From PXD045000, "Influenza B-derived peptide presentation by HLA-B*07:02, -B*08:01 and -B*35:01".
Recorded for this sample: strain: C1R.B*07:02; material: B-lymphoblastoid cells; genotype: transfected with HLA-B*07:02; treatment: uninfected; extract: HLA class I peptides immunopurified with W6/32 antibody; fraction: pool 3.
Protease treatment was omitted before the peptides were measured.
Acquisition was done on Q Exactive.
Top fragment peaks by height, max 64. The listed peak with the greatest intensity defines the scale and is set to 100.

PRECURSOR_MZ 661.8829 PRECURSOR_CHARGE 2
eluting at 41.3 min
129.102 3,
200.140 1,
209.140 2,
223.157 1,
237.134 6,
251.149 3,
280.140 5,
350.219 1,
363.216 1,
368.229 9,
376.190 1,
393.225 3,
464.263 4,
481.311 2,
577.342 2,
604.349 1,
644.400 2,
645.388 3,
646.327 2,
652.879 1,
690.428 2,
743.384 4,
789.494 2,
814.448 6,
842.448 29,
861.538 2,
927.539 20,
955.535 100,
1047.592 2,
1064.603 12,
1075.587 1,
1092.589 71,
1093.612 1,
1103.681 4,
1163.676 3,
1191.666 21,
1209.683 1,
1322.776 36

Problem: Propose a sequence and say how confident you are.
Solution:
  APRYSAPVIHVL	99%

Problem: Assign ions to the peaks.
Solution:
internal HV-CO: 209.14
internal HV: 237.13
internal IH: 251.15
y3-H2O: 350.22
y3: 368.23
y4: 481.31
b6: 646.33
precursor-H2O²⁺: 652.88
b7: 743.38
b8: 842.45
a9: 927.54
b9: 955.54
a10: 1064.60
b10: 1092.59
b11: 1191.67